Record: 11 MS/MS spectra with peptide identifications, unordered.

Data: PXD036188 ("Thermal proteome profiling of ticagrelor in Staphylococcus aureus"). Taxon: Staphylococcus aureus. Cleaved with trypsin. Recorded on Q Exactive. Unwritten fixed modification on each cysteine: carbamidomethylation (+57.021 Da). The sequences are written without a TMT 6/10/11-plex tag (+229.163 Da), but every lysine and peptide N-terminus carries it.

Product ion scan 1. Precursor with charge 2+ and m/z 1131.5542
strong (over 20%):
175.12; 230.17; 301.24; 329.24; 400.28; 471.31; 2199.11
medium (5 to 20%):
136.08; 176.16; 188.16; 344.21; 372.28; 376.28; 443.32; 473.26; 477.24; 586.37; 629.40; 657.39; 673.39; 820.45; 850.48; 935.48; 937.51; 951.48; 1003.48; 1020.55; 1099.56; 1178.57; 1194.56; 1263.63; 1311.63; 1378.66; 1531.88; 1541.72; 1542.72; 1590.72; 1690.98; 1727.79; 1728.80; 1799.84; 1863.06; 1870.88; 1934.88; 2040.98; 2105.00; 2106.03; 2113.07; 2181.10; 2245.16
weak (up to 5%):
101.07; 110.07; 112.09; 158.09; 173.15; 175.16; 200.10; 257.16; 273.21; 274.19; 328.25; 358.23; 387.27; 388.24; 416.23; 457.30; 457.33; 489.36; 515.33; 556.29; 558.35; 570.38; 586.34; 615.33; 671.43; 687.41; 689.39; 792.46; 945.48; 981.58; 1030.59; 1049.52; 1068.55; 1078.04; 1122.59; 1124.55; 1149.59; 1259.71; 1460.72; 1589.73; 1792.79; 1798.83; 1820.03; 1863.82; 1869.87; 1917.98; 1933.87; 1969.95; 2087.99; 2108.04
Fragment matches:
- 175.12: y1 +R
- 274.19: y2 +V
- 387.27: y3 +L
- 515.33: y4 +Q
- 586.37: y5 +A
- 687.41: y6 +T
- 850.48: y7 +Y
- 937.51: y8 +S
- 1933.87: y16
- 329.24: b1 +V
- 400.28: b2 +A
- 471.31: b3 +A
- 657.39: b4 +W
- 820.45: b5 +Y
- 935.48: b6 +D
- 1049.52: b7 +N
- 1178.57: b8 +E
- 2087.99: b16
- 158.09: y1-NH3
- 257.16: y2-NH3
- 1020.55: y9-CH4SO
- 1149.59: y10-CH4SO
- 1263.63: y11-CH4SO
- 1378.66: y12-CH4SO
- 1541.72: y13-CH4SO
- 1727.79: y14-CH4SO
- 1798.83: y15-CH4SO
- 1869.87: y16-CH4SO
- 301.24: a1
- 372.28: a2
- 443.32: a3
- 629.40: a4
- 792.46: a5
- 1099.56: precursor-CH4SO++
- 101.07: Q immonium
- 112.09: R-NH3 immonium
- 136.08: Y immonium
- 230.17: cleaved tag
Possible identities:
1. VAAWYDNEM(ox)SYTAQLVR, confident, 99%
Elemental formula: C98[13C]4H153N24[15N]O31S; Observed mass: 2261.094 Da; Residues the ladder does not order: none

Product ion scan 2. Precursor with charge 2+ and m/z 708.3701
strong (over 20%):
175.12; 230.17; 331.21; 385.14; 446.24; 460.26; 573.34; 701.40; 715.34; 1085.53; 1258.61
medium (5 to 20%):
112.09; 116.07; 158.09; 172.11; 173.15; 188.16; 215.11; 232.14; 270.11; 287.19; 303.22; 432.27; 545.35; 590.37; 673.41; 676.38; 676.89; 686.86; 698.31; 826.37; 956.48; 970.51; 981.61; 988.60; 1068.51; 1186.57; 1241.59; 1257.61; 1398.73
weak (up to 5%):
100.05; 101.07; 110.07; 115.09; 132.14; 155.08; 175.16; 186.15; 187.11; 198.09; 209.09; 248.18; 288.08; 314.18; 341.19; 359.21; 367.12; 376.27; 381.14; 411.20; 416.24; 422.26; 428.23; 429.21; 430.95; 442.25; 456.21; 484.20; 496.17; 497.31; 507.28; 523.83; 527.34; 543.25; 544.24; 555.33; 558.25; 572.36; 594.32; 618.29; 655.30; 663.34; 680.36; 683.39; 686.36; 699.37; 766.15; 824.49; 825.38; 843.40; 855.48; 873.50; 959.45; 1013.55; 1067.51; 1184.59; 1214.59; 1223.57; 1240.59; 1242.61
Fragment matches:
- 175.12: y1 +R
- 232.14: y2 +G
- 331.21: y3 +V
- 446.24: y4 +D
- 618.29: y6 +GD
- 715.34: y7 +P
- 843.40: y8 +Q
- 956.48: y9 +I
- 460.26: b2 +TE
- 573.34: b3 +I
- 701.40: b4 +Q
- 855.48: b6 +PG
- 970.51: b7 +D
- 1085.53: b8 +D
- 1184.59: b9 +V
- 158.09: y1-NH3
- 215.11: y2-NH3
- 314.18: y3-NH3
- 428.23: y4-H2O
- 429.21: y4-NH3
- 543.25: y5-H2O
- 544.24: y5-NH3
- 698.31: y7-NH3
- 825.38: y8-H2O
- 826.37: y8-NH3
- 442.25: b2-H2O
- 555.33: b3-H2O
- 683.39: b4-H2O
- 1067.51: b8-H2O
- 1068.51: b8-NH3
- 303.22: a1
- 432.27: a2
- 545.35: a3
- 673.41: a4
- 699.37: precursor-H2O++
- 155.08: int. PG
- 270.11: int. PGD
- 288.08: int. GDD
- 385.14: int. PGDD
- 484.20: int. PGDDV
- 101.07: Q immonium
- 112.09: R-NH3 immonium
- 230.17: cleaved tag
Possible identities:
1. TEIQPGDDVGR, confident, 99%
Elemental formula: C56[13C]4H99N16[15N]O22; Observed mass: 1414.726 Da; Residues the ladder does not order: T1-E2

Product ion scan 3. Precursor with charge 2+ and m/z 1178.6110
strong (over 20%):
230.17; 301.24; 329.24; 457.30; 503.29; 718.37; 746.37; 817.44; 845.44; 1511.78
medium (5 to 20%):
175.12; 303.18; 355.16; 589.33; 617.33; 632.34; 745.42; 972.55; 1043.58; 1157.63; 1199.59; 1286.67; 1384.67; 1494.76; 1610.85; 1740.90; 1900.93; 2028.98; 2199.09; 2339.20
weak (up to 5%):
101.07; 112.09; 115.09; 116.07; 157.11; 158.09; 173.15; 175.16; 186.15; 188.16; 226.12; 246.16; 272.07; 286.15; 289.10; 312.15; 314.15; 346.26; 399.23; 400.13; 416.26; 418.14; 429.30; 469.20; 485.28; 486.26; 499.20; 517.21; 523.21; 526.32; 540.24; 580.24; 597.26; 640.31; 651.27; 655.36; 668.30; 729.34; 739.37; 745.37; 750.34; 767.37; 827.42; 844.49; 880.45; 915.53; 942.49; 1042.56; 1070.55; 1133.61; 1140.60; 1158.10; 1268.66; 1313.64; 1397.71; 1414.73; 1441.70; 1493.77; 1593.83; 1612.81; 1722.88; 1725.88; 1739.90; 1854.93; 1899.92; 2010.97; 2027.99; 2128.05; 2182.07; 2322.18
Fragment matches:
- 175.12: y1 +R
- 246.16: y2 +A
- 303.18: y3 +G
- 416.26: y4 +L
- 503.29: y5 +S
- 632.34: y6 +E
- 745.42: y7 +I
- 844.49: y8 +V
- 915.53: y9 +A
- 972.55: y10 +G
- 1043.58: y11 +A
- 1157.63: y12 +N
- 1286.67: y13 +E
- 1414.73: y14 +Q
- 1511.78: y15 +P
- 1610.85: y16 +V
- 1739.90: y17 +E
- 1899.92: y18 +C
- 2027.99: y19 +Q
- 329.24: b1 +V
- 457.30: b2 +Q
- 617.33: b3 +C
- 746.37: b4 +E
- 845.44: b5 +V
- 942.49: b6 +P
- 1070.55: b7 +Q
- 1199.59: b8 +E
- 1313.64: b9 +N
- 1384.67: b10 +A
- 1441.70: b11 +G
- 157.11: y1-H2O
- 158.09: y1-NH3
- 286.15: y3-NH3
- 399.23: y4-NH3
- 485.28: y5-H2O
- 486.26: y5-NH3
- 1140.60: y12-NH3
- 1268.66: y13-H2O
- 1397.71: y14-NH3
- 1493.77: y15-H2O
- 1494.76: y15-NH3
- 1593.83: y16-NH3
- 2010.97: y19-NH3
- 729.34: b4-NH3
- 827.42: b5-H2O
- 301.24: a1
- 429.30: a2
- 589.33: a3
- 718.37: a4
- 817.44: a5
- 1042.56: a7
- 226.12: int. PQ
- 289.10: int. QC
- 314.15: int. NAGA
- 355.16: int. PQE
- 400.13: int. QCE-H2O
- 418.14: int. QCE
- 469.20: int. PQEN
- 517.21: int. QCEV
- 540.24: int. PQENA
- 597.26: int. PQENAG
- 101.07: Q immonium
- 112.09: R-NH3 immonium
- 230.17: cleaved tag
Possible identities:
1. VQCEVPQENAGAVIESLGAR, confident, 99%
Elemental formula: C96[13C]4H167N28[15N]O34S; Observed mass: 2355.207 Da; Residues the ladder does not order: none

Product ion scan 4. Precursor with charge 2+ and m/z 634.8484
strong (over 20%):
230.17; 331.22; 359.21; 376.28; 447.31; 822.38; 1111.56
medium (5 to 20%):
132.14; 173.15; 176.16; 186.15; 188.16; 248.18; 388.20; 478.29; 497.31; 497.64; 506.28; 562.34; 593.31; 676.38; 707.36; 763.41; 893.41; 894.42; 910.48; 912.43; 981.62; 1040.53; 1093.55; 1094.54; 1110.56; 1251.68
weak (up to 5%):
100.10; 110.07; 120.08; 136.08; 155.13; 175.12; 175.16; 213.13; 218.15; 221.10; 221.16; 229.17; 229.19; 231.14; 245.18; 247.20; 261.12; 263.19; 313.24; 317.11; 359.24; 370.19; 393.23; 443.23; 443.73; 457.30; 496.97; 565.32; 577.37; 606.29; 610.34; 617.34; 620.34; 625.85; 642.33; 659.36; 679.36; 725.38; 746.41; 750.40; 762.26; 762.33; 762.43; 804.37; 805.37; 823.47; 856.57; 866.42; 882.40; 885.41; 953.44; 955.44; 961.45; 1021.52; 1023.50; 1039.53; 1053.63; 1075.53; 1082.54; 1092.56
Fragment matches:
- 376.28: y1 +K
- 447.31: y2 +A
- 562.34: y3 +D
- 676.38: y4 +N
- 763.41: y5 +S
- 910.48: y6 +F
- 359.21: b1 +E
- 506.28: b2 +F
- 593.31: b3 +S
- 707.36: b4 +N
- 822.38: b5 +D
- 893.41: b6 +A
- 659.36: y4-NH3
- 804.37: b5-H2O
- 331.22: a1
- 478.29: a2
- 565.32: a3
- 679.36: a4
- 625.85: precursor-H2O++
- 317.11: int. SND
- 120.08: F immonium
- 230.17: cleaved tag
Possible identities:
1. EFSNDAK, confident, 99%
Elemental formula: C50[13C]8H91N11[15N]2O18; Observed mass: 1267.682 Da; Residues the ladder does not order: none

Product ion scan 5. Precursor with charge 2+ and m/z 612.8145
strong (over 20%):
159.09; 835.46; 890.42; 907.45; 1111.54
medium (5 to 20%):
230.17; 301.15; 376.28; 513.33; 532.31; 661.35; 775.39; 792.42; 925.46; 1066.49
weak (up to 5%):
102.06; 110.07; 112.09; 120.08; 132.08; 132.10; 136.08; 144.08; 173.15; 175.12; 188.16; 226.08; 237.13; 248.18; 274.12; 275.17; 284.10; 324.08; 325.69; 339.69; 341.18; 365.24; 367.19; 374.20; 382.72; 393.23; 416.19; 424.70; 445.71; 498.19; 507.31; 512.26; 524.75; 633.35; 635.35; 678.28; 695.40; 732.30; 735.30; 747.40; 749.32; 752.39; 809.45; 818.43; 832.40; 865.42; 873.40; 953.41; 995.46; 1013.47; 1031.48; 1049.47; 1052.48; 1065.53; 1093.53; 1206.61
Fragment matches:
- 132.10: y1 +L
- 832.40: y6
- 393.23: b1 +Y
- 792.42: b4 +REN
- 907.45: b5 +D
- 1093.53: b6 +W
- 532.31: b2-NH3
- 661.35: b3-NH3
- 775.39: b4-NH3
- 890.42: b5-NH3
- 445.71: b5-NH3++
- 365.24: a1
- 1065.53: a6
- 102.06: E immonium
- 112.09: R-NH3 immonium
- 136.08: Y immonium
- 159.09: W immonium
- 230.17: cleaved tag
Possible identities:
1. YRENDWL, fairly confident, 90%
Elemental formula: C53[13C]4H82N13[15N]O16; Observed mass: 1223.614 Da; Residues the ladder does not order: R2-N4

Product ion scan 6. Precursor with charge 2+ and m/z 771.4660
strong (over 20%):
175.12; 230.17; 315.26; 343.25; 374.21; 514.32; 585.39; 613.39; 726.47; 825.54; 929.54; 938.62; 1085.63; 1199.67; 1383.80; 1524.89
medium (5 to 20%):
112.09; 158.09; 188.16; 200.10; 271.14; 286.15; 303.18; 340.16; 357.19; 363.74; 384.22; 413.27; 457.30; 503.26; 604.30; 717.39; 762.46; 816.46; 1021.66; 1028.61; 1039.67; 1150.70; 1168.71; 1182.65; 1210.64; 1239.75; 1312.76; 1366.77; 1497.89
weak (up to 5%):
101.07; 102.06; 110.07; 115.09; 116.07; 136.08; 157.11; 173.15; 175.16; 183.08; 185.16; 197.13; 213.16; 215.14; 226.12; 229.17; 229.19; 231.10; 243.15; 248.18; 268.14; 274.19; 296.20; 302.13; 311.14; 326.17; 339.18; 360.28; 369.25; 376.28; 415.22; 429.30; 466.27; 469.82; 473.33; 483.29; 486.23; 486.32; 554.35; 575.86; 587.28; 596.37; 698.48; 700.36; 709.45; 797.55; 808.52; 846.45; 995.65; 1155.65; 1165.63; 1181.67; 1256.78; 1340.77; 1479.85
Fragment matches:
- 175.12: y1 +R
- 303.18: y2 +Q
- 374.21: y3 +A
- 503.26: y4 +E
- 604.30: y5 +T
- 717.39: y6 +L
- 816.46: y7 +V
- 929.54: y8 +I
- 1028.61: y9 +V
- 1085.63: y10 +G
- 1199.67: y11 +N
- 343.25: b1 +I
- 457.30: b2 +N
- 514.32: b3 +G
- 613.39: b4 +V
- 726.47: b5 +I
- 825.54: b6 +V
- 938.62: b7 +L
- 1039.67: b8 +T
- 1168.71: b9 +E
- 1239.75: b10 +A
- 157.11: y1-H2O
- 158.09: y1-NH3
- 286.15: y2-NH3
- 357.19: y3-NH3
- 486.23: y4-NH3
- 587.28: y5-NH3
- 700.36: y6-NH3
- 1181.67: y11-H2O
- 1182.65: y11-NH3
- 709.45: b5-NH3
- 808.52: b6-NH3
- 1021.66: b8-H2O
- 1150.70: b9-H2O
- 315.26: a1
- 429.30: a2
- 486.32: a3
- 585.39: a4
- 698.48: a5
- 797.55: a6
- 762.46: precursor-H2O++
- 185.16: int. VI-CO
- 197.13: int. LT-H2O
- 200.10: int. AQ
- 213.16: int. VI
- 215.14: int. LT
- 231.10: int. TE
- 271.14: int. NGV
- 302.13: int. TEA
- 369.25: int. GVIV
- 384.22: int. NGVI
- 415.22: int. LTEA
- 101.07: Q immonium
- 102.06: E immonium
- 112.09: R-NH3 immonium
- 230.17: cleaved tag
Possible identities:
1. INGVIVLTEAQR, confident, 99%
Elemental formula: C65[13C]4H121N18[15N]O20; Observed mass: 1540.917 Da; Residues the ladder does not order: none

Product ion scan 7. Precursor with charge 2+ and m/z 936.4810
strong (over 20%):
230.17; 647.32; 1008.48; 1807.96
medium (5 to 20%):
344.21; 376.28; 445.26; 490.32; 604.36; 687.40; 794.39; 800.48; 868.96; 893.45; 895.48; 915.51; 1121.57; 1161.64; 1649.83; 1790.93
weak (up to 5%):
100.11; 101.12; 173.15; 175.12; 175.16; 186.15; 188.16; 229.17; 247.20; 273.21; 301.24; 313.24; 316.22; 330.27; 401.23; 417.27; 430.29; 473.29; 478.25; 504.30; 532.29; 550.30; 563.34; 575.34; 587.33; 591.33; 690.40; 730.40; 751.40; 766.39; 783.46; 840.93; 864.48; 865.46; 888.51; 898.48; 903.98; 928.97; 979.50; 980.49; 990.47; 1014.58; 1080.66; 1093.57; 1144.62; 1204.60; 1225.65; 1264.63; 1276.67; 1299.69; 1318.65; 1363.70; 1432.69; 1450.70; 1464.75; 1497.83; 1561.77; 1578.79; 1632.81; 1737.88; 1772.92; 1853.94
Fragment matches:
- 376.28: y1 +K
- 490.32: y2 +N
- 604.36: y3 +N
- 751.40: y4 +M(ox)
- 864.48: y5 +L
- 979.50: y6 +D
- 1225.65: y8 +FV
- 344.21: b1 +N
- 445.26: b2 +T
- 532.29: b3 +S
- 647.32: b4 +D
- 794.39: b5 +F
- 893.45: b6 +V
- 1008.48: b7 +D
- 1121.57: b8 +L
- 473.29: y2-NH3
- 587.33: y3-NH3
- 687.40: y4-CH4SO
- 800.48: y5-CH4SO
- 915.51: y6-CH4SO
- 1014.58: y7-CH4SO
- 1161.64: y8-CH4SO
- 1276.67: y9-CH4SO
- 1363.70: y10-CH4SO
- 1464.75: y11-CH4SO
- 990.47: b7-H2O
- 1204.60: b9-CH4SO
- 1318.65: b10-CH4SO
- 1432.69: b11-CH4SO
- 316.22: a1
- 417.27: a2
- 504.30: a3
- 766.39: a5
- 865.46: a6
- 980.49: a7
- 1093.57: a8
- 230.17: cleaved tag
Possible identities:
1. NTSDFVDLM(ox)NNK, confident, 99%
Elemental formula: C74[13C]8H132N18[15N]2O27S; Observed mass: 1870.947 Da; Residues the ladder does not order: none

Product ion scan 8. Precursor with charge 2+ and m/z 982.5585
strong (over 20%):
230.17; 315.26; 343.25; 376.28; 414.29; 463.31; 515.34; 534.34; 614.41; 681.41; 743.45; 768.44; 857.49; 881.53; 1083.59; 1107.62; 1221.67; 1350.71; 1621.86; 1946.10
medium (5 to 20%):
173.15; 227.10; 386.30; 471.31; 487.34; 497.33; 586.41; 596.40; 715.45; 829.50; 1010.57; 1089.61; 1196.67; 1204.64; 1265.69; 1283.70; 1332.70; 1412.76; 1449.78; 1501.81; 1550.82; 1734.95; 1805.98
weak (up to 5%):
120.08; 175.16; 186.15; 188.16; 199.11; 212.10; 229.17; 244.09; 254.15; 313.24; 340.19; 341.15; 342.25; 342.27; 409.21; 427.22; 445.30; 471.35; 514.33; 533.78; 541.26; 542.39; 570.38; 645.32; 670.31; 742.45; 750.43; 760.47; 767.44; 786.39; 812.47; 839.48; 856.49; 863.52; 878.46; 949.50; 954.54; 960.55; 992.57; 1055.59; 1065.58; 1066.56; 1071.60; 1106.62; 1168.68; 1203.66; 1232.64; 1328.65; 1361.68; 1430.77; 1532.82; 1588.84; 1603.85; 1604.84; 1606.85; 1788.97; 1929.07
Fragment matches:
- 376.28: y1 +K
- 463.31: y2 +S
- 534.34: y3 +A
- 681.41: y4 +F
- 768.44: y5 +S
- 881.53: y6 +L
- 1010.57: y7 +E
- 1107.62: y8 +P
- 1221.67: y9 +N
- 1350.71: y10 +E
- 1449.78: y11 +V
- 1550.82: y12 +T
- 1621.86: y13 +A
- 343.25: b1 +I
- 414.29: b2 +A
- 515.34: b3 +T
- 614.41: b4 +V
- 743.45: b5 +E
- 857.49: b6 +N
- 954.54: b7 +P
- 1083.59: b8 +E
- 1196.67: b9 +L
- 1283.70: b10 +S
- 1430.77: b11 +F
- 1501.81: b12 +A
- 1588.84: b13 +S
- 445.30: y2-H2O
- 750.43: y5-H2O
- 863.52: y6-H2O
- 992.57: y7-H2O
- 1089.61: y8-H2O
- 1203.66: y9-H2O
- 1204.64: y9-NH3
- 1332.70: y10-H2O
- 1532.82: y12-H2O
- 1603.85: y13-H2O
- 1604.84: y13-NH3
- 497.33: b3-H2O
- 596.40: b4-H2O
- 839.48: b6-H2O
- 1065.58: b8-H2O
- 1066.56: b8-NH3
- 1265.69: b10-H2O
- 1412.76: b11-H2O
- 315.26: a1
- 386.30: a2
- 487.34: a3
- 586.41: a4
- 715.45: a5
- 829.50: a6
- 1055.59: a8
- 1168.68: a9
- 199.11: int. PE-CO
- 212.10: int. NP
- 227.10: int. PE
- 244.09: int. EN
- 340.19: int. PEL
- 341.15: int. ENP
- 427.22: int. PELS
- 645.32: int. PELSFA
- 120.08: F immonium
- 230.17: cleaved tag
Possible identities:
1. IATVENPELSFASK, confident, 99%
Elemental formula: C83[13C]8H148N18[15N]2O27; Observed mass: 1963.102 Da; Residues the ladder does not order: none

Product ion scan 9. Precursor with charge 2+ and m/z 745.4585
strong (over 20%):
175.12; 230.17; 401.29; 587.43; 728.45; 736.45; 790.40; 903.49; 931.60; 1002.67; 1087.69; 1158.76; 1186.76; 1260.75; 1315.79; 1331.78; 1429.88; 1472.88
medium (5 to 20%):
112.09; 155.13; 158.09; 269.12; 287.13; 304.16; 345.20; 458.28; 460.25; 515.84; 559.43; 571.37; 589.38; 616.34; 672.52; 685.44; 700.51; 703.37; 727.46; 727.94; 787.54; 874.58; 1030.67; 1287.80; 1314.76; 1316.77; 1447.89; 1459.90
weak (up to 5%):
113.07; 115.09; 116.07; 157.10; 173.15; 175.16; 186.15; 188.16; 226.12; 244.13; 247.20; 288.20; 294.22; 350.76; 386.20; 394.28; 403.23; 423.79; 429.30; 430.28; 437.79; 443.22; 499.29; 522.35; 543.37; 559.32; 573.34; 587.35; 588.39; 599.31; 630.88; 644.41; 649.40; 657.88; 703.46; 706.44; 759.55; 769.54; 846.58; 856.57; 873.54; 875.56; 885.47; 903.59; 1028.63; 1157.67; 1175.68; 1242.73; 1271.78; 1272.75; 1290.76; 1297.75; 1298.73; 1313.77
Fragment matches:
- 175.12: y1 +R
- 304.16: y2 +E
- 403.23: y3 +V
- 460.25: y4 +G
- 559.32: y5 +V
- 616.34: y6 +G
- 703.37: y7 +S
- 790.40: y8 +S
- 903.49: y9 +I
- 587.43: b1 +K
- 700.51: b2 +I
- 787.54: b3 +S
- 874.58: b4 +S
- 931.60: b5 +G
- 1030.67: b6 +V
- 515.84: b6++
- 1087.69: b7 +G
- 1186.76: b8 +V
- 1315.79: b9 +E
- 158.09: y1-NH3
- 287.13: y2-NH3
- 386.20: y3-NH3
- 443.22: y4-NH3
- 599.31: y6-NH3
- 885.47: y9-H2O
- 769.54: b3-H2O
- 856.57: b4-H2O
- 649.40: b9-H2O++
- 559.43: a1
- 672.52: a2
- 759.55: a3
- 846.58: a4
- 1002.67: a6
- 1158.76: a8
- 1287.80: a9
- 736.45: precursor-H2O++
- 157.10: int. GV
- 226.12: int. SGV-H2O
- 244.13: int. SGV
- 112.09: R-NH3 immonium
- 230.17: cleaved tag
Possible identities:
1. KISSGVGVER, confident, 99%
Elemental formula: C59[13C]8H118N16[15N]2O19; Observed mass: 1488.902 Da; Residues the ladder does not order: none

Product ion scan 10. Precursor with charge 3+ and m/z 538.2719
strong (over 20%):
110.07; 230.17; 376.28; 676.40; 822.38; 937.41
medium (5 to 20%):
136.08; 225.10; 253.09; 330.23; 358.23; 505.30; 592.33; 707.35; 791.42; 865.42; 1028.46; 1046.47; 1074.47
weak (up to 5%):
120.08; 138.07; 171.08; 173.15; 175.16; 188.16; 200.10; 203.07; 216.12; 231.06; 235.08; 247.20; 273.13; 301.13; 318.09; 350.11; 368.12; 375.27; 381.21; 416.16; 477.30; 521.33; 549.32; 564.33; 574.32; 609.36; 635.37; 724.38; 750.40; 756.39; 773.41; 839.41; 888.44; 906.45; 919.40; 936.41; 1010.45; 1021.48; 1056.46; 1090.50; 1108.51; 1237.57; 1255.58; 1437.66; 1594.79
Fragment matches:
- 376.28: y1 +K
- 676.40: y3 +HY
- 791.42: y4 +D
- 906.45: y5 +D
- 1021.48: y6 +D
- 1108.51: y7 +S
- 1255.58: y8 +F
- 358.23: b1 +Q
- 505.30: b2 +F
- 592.33: b3 +S
- 707.35: b4 +D
- 822.38: b5 +D
- 937.41: b6 +D
- 1074.47: b7 +H
- 521.33: y2-H2O
- 773.41: y4-H2O
- 888.44: y5-H2O
- 1090.50: y7-H2O
- 1237.57: y8-H2O
- 574.32: b3-H2O
- 919.40: b6-H2O
- 1056.46: b7-H2O
- 330.23: a1
- 477.30: a2
- 564.33: a3
- 1046.47: a7
- 203.07: int. SD
- 225.10: int. DH-CO
- 231.06: int. DD
- 253.09: int. DH
- 273.13: int. HY-CO
- 301.13: int. HY
- 318.09: int. SDD
- 368.12: int. DDH
- 416.16: int. DHY
- 110.07: H immonium
- 120.08: F immonium
- 136.08: Y immonium
- 230.17: cleaved tag
Possible identities:
1. QFSDDDHYK, confident, 99%
Elemental formula: C66[13C]8H107N15[15N]2O23; Observed mass: 1611.794 Da; Residues the ladder does not order: none

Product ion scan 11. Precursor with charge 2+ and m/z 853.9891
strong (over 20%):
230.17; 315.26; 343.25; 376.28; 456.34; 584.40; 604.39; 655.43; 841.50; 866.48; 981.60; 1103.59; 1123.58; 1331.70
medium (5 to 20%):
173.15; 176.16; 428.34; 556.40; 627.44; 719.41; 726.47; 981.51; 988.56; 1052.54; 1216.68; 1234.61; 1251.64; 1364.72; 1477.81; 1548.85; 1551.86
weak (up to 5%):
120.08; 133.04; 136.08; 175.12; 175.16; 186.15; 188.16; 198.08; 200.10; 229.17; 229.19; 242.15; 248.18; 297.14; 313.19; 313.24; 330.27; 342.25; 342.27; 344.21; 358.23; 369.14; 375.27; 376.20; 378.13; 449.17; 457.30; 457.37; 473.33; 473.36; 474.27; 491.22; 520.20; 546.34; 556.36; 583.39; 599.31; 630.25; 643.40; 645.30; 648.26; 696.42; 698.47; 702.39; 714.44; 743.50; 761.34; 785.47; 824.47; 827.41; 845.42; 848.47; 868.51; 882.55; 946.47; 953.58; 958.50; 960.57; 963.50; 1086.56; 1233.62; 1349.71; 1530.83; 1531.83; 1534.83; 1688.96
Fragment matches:
- 376.28: y1 +K
- 604.39: y3 +ID
- 719.41: y4 +D
- 866.48: y5 +F
- 981.51: y6 +D
- 1052.54: y7 +A
- 1123.58: y8 +A
- 1251.64: y9 +Q
- 1364.72: y10 +I
- 343.25: b1 +L
- 456.34: b2 +I
- 584.40: b3 +Q
- 655.43: b4 +A
- 726.47: b5 +A
- 841.50: b6 +D
- 988.56: b7 +F
- 1103.59: b8 +D
- 1216.68: b9 +I
- 1331.70: b10 +D
- 474.27: y2-NH3
- 702.39: y4-NH3
- 848.47: y5-H2O
- 963.50: y6-H2O
- 1233.62: y9-H2O
- 1234.61: y9-NH3
- 824.47: b6-NH3
- 1086.56: b8-NH3
- 315.26: a1
- 428.34: a2
- 556.40: a3
- 627.44: a4
- 698.47: a5
- 960.57: a7
- 200.10: int. QA
- 242.15: int. IQ
- 313.19: int. IQA
- 378.13: int. DFD
- 449.17: int. ADFD
- 120.08: F immonium
- 230.17: cleaved tag
Possible identities:
1. LIQAADFDIDK, confident, 99%
Elemental formula: C72[13C]8H129N15[15N]2O23; Observed mass: 1705.964 Da; Residues the ladder does not order: none